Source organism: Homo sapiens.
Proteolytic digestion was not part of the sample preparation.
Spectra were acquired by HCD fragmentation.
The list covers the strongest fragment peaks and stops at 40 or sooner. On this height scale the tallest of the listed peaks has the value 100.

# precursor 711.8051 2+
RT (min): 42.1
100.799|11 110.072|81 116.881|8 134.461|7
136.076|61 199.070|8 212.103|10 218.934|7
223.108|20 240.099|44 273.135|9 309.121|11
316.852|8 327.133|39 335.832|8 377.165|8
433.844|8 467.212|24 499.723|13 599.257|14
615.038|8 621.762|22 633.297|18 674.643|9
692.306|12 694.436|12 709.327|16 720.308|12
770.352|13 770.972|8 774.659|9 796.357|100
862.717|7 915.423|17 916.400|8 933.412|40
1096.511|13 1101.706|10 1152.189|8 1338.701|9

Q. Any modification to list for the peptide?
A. Yes. The peptide carries the following: cyclisation to pyroglutamate on the N-terminus.

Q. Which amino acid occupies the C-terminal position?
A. Tyrosine, symbol Y.

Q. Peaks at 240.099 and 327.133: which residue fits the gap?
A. Spacing 87.034 -> serine (S), residue mass 87.032.

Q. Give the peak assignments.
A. {"709.327": "y5", "796.357": "y6 +S", "933.412": "y7 +H", "467.212": "y7^2", "240.099": "b2 +[Gln->pyro-Glu]-QQ", "327.133": "b3 +S", "499.723": "b8^2", "692.306": "y5-NH3", "915.423": "y7-H2O", "916.400": "y7-NH3", "309.121": "b3-H2O", "212.103": "a2", "110.072": "imm(H)", "136.076": "imm(Y)"}

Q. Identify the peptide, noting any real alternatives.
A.
#1 [Gln->pyro-Glu]-QQSYHSQRENY (0.99)

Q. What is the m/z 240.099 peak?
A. mz=240.099; ion=b2; description=the first 2 residues (QQ), charge 1+

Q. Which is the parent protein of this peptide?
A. TATA-binding protein-associated factor 2N (TAF15, Q92804), residues 146 to 156.

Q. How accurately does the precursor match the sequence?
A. Taking 711.8053 as the calculated m/z, the error equals -0.3 ppm.